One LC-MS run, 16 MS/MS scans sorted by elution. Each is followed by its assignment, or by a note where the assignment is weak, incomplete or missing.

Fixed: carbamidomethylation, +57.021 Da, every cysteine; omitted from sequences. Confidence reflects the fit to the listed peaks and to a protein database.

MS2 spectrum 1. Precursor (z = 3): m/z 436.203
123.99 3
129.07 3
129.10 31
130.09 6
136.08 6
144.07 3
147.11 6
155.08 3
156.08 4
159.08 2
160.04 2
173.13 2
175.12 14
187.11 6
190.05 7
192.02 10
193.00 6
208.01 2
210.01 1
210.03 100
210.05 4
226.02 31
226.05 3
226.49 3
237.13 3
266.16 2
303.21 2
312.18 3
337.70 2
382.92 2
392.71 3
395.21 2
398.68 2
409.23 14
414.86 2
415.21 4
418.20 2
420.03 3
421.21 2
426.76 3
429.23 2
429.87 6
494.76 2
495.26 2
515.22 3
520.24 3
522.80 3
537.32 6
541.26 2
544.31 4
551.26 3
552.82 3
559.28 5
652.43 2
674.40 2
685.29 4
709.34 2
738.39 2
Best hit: [+42.0106]-M[+15.9949]EDQAHKPHR (strong, 85%)
Mods: acetylation on the N-terminus and oxidation on M1
Share of listed intensity explained: 15%
Identified fragments: 175.12 [y1], 312.18 [y2], 409.23 [y3], 537.32 [y4], 337.70 [y5^2], 494.76 [y8^2], 559.28 [y9^2], 190.05 [b1], 495.26 [y8^2 M+1]

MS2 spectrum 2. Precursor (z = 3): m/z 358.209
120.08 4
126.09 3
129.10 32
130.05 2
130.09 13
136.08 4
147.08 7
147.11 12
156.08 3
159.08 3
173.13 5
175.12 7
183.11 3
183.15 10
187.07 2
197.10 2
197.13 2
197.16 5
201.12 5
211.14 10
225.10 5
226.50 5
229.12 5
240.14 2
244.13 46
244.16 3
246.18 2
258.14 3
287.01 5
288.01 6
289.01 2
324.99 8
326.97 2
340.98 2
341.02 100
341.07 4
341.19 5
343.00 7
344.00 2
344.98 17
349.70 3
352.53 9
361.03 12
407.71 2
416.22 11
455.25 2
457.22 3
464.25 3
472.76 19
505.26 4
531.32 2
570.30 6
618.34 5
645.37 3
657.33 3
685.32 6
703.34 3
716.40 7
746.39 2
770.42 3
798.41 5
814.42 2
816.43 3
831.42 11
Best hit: KLDANRVEK (very strong, 99%)
Mods: none
Share of listed intensity explained: 28%
Identified fragments: 147.11 [y1], 531.32 [y4], 645.37 [y5], 716.40 [y6], 831.42 [y7], 416.22 [y7^2], 472.76 [y8^2], 349.70 [b6^2], 129.10 [y1-H2O], 130.09 [y1-NH3], 258.14 [y2-H2O], 407.71 [y7-NH3^2], 464.25 [y8-NH3^2], 341.19 [b6-NH3^2], 455.25 [b8-NH3^2], 352.53 [parent-NH3^3]

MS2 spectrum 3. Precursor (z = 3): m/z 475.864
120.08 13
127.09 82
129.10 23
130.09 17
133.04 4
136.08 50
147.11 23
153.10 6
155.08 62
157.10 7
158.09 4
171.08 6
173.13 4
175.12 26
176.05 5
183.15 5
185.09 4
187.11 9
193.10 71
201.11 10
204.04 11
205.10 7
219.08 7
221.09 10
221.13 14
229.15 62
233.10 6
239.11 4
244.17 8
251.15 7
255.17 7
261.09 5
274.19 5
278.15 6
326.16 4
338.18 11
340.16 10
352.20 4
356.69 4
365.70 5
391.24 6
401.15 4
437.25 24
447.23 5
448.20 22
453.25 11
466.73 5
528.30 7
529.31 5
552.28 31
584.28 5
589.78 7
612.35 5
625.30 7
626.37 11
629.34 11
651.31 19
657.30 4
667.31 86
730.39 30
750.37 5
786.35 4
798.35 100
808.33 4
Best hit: unassigned

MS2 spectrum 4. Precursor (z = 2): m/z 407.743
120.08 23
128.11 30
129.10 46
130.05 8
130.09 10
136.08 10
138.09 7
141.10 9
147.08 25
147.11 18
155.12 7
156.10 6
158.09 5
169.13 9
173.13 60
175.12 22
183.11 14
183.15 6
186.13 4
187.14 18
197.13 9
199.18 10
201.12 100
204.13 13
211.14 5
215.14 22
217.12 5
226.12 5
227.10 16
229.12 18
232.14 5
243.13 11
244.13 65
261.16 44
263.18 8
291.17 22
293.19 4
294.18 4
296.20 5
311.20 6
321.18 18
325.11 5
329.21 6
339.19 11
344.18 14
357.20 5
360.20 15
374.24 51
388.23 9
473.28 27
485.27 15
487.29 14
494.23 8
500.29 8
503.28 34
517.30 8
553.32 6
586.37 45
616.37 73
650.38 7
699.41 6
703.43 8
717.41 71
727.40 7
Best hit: EVLAQVR (weak, 40%)
Identified fragments: 175.12 [y1], 473.28 [y4], 586.37 [y5], 229.12 [b2], 158.09 [y1-NH3], 201.12 [a2]

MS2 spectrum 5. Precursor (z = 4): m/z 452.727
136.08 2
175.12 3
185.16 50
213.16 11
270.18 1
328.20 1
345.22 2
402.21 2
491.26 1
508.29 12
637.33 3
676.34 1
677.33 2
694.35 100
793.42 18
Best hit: unidentified

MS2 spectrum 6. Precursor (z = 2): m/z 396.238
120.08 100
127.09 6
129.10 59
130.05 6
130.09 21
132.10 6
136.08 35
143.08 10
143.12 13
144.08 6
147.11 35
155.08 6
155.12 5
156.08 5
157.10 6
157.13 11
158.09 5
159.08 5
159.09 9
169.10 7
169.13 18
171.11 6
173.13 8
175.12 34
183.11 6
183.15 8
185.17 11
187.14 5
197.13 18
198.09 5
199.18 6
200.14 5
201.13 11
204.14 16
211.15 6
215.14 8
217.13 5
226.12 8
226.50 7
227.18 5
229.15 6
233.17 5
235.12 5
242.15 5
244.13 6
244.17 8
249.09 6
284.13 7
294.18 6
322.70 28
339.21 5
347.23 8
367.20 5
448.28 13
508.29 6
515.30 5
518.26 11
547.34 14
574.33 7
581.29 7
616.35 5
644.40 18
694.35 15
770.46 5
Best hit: FPVTSLK (strong, 90%)
Mods: none
Share of listed intensity explained: 40%
Identified fragments: 147.11 [y1], 347.23 [y3], 448.28 [y4], 547.34 [y5], 644.40 [y6], 322.70 [y6^2], 129.10 [y1-H2O], 130.09 [y1-NH3], 217.13 [a2], 120.08 [imm. F]

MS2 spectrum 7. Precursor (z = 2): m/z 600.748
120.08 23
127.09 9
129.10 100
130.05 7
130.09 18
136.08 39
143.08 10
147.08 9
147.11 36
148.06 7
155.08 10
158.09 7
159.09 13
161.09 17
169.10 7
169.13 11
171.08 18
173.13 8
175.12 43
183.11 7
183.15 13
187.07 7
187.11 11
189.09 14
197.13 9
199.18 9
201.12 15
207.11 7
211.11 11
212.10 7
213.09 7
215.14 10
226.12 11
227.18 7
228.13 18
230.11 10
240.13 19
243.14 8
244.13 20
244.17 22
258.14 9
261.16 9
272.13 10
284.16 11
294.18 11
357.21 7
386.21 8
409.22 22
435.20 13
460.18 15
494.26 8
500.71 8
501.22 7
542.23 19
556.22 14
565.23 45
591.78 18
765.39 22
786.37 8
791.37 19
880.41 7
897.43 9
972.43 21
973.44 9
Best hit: unknown

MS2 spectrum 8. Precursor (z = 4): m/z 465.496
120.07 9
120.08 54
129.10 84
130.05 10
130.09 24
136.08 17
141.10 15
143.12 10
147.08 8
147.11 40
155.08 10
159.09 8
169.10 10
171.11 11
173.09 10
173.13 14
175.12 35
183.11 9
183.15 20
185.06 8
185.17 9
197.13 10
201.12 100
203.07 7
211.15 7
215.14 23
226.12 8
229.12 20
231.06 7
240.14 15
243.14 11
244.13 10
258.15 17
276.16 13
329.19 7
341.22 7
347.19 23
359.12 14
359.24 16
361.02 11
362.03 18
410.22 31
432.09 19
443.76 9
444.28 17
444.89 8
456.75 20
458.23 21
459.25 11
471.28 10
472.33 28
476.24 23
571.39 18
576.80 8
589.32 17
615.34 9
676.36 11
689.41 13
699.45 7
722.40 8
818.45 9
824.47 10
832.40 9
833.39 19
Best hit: DIDNKKPIQMSLEAEK (strong, 90%)
Mods: none
Share of listed intensity explained: 36%
Identified fragments: 147.11 [y1], 276.16 [y2], 347.19 [y3], 476.24 [y4], 589.32 [y5], 676.36 [y6], 229.12 [b2], 129.10 [y1-H2O], 130.09 [y1-NH3], 258.15 [y2-H2O], 458.23 [y4-H2O], 201.12 [a2]

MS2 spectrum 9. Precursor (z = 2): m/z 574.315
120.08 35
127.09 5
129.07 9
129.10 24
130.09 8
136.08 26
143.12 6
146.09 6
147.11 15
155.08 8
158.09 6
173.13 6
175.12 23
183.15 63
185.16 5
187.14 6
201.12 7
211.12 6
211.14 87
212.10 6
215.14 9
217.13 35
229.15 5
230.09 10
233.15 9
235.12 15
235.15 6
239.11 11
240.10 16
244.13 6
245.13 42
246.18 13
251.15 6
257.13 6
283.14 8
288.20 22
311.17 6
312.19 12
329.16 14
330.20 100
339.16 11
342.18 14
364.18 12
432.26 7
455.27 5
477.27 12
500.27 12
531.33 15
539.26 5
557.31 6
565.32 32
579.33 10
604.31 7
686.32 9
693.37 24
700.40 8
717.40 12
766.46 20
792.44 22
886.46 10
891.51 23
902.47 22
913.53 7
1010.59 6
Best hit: QQVVNFTVGR (strong, 95%)
Mods: none
Share of listed intensity explained: 22%
Identified fragments: 175.12 [y1], 432.26 [y4], 579.33 [y5], 693.37 [y6], 792.44 [y7], 891.51 [y8], 257.13 [b2], 158.09 [y1-NH3], 239.11 [b2-H2O], 240.10 [b2-NH3], 339.16 [b3-NH3], 565.32 [parent-H2O^2], 120.08 [imm. F]

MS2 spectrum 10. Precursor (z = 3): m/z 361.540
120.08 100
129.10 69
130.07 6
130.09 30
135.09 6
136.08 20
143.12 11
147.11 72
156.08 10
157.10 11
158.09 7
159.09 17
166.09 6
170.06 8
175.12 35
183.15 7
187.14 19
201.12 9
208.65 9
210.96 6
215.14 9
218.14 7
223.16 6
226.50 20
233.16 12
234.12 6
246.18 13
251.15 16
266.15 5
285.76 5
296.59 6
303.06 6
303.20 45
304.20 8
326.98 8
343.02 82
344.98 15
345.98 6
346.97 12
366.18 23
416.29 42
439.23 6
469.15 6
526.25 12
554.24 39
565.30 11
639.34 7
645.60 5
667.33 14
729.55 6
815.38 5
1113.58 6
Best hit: LHDMGILGVK (very strong, 99%)
Mods: none
Share of listed intensity explained: 41%
Identified fragments: 147.11 [y1], 246.18 [y2], 303.20 [y3], 416.29 [y4], 208.65 [y4^2], 251.15 [b2], 366.18 [b3], 554.24 [b5], 667.33 [b6], 129.10 [y1-H2O], 130.09 [y1-NH3], 223.16 [a2]

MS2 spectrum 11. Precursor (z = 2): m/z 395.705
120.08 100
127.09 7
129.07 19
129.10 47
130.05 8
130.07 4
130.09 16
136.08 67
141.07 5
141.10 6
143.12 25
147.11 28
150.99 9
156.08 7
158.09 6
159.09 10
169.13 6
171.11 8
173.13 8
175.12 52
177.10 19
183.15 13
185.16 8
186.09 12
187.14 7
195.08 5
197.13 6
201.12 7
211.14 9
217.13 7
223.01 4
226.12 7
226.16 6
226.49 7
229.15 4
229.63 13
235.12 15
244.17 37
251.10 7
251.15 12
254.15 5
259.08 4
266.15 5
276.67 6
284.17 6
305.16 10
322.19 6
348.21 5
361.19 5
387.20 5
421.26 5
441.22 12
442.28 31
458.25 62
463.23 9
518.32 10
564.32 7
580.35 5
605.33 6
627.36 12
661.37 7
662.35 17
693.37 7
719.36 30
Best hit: AGGFPWR (strong, 95%)
Mods: none
Share of listed intensity explained: 36%
Identified fragments: 175.12 [y1], 361.19 [y2], 458.25 [y3], 605.33 [y4], 662.35 [y5], 719.36 [y6], 129.07 [b2], 186.09 [b3], 441.22 [y3-NH3], 158.09 [a3], 120.08 [imm. F], 159.09 [imm. W]

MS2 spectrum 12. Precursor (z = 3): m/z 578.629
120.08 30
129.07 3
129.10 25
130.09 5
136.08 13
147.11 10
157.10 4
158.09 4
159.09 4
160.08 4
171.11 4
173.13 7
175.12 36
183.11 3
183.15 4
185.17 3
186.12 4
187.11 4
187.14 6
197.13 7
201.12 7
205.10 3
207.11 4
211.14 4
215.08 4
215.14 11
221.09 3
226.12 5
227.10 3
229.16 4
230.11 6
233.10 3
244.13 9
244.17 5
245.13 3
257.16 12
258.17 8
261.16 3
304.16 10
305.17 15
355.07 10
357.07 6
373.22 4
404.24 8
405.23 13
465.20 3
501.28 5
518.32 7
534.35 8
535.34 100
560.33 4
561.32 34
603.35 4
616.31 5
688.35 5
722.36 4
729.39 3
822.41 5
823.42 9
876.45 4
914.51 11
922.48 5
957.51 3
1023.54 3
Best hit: unassigned

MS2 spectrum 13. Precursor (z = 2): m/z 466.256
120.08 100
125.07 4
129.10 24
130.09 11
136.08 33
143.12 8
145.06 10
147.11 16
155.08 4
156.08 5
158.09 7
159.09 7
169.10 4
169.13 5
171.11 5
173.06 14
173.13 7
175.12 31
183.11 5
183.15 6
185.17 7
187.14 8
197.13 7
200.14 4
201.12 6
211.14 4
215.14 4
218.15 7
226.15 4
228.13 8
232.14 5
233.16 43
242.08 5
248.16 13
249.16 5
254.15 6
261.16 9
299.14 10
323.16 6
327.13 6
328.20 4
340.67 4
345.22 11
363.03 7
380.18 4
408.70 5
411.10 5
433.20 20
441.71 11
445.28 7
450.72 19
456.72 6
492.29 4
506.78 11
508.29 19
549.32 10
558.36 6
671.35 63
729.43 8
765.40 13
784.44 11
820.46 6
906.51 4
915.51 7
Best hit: FLYYLGR (strong, 95%)
Mods: none
Share of listed intensity explained: 49%
Identified fragments: 175.12 [y1], 232.14 [y2], 345.22 [y3], 508.29 [y4], 671.35 [y5], 784.44 [y6], 261.16 [b2], 158.09 [y1-NH3], 328.20 [y3-NH3], 233.16 [a2], 143.12 [internal LG-CO], 171.11 [internal LG], 299.14 [internal YY-CO], 327.13 [internal YY], 120.08 [imm. F], 136.08 [imm. Y]

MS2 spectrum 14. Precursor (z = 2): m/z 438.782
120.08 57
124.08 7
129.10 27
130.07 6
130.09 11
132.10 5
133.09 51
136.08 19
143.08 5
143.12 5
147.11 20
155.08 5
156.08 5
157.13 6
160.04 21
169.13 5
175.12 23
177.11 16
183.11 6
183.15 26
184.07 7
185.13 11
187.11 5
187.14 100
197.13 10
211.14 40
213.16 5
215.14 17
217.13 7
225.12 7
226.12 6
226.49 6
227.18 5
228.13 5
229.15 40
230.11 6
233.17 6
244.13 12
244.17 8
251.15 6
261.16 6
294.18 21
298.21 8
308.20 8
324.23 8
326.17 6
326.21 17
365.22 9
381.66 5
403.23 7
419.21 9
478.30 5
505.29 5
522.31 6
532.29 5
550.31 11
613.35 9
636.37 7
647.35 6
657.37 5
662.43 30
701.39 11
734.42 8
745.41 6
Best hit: TILALAFK (moderate, 75%)
Identified fragments: 147.11 [y1], 294.18 [y2], 365.22 [y3], 478.30 [y4], 662.43 [y6], 215.14 [b2], 129.10 [y1-H2O], 130.09 [y1-NH3], 197.13 [b2-H2O], 187.14 [a2], 298.21 [internal ILA], 403.23 [internal ALAF], 120.08 [imm. F]

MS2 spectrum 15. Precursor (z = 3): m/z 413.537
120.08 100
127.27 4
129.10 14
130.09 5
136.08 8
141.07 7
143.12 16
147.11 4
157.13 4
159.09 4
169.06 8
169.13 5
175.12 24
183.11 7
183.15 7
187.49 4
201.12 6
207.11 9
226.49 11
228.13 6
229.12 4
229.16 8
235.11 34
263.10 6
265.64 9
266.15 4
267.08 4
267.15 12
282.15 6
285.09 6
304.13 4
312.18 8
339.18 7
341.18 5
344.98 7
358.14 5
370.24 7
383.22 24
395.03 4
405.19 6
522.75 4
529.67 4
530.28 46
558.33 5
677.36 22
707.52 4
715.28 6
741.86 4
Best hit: EGLDFFFAHR (strong, 85%)
Mods: none
Share of listed intensity explained: 58%
Identified fragments: 175.12 [y1], 312.18 [y2], 383.22 [y3], 530.28 [y4], 265.64 [y4^2], 677.36 [y5], 339.18 [y5^2], 169.06 [b2-H2O], 282.15 [b3-H2O], 201.12 [internal LD-CO], 229.12 [internal LD], 235.11 [internal DF-CO], 263.10 [internal DF], 120.08 [imm. F]

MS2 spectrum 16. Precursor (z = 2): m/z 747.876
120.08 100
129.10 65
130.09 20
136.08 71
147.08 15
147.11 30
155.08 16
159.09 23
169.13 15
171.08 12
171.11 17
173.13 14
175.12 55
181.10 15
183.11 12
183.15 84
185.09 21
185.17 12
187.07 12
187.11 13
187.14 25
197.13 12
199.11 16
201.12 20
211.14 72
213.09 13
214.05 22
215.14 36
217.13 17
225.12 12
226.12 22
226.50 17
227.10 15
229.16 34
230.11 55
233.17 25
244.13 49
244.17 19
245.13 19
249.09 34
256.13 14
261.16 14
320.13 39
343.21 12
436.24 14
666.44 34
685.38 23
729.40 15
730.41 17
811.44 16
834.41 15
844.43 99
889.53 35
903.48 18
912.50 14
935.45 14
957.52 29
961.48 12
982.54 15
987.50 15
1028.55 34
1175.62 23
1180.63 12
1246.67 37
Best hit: TM[+15.9949]AFALPCVEALR (strong, 85%)
Mods: oxidation on M2
Share of listed intensity explained: 28%
Identified fragments: 175.12 [y1], 844.43 [y7], 957.52 [y8], 1028.55 [y9], 1175.62 [y10], 1246.67 [y11], 249.09 [b2], 320.13 [b3], 185.09 [b2-CH4SO], 256.13 [b3-CH4SO], 120.08 [imm. F]

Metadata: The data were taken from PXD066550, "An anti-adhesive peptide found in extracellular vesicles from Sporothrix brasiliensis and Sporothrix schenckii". The sample is from Sporothrix sp. Extracellular vesicles were isolated from two sporotrichosis agents, Sporothrix brasiliensis and Sporothrix schenckii, grown on solid medium, and their protein cargo was characterised by label-free proteomics to find shared and species-specific components. Three biological replicates per species were run, mostly in technical duplicate. The protease used was trypsin. Acquired on Orbitrap Exploris 480 with HCD.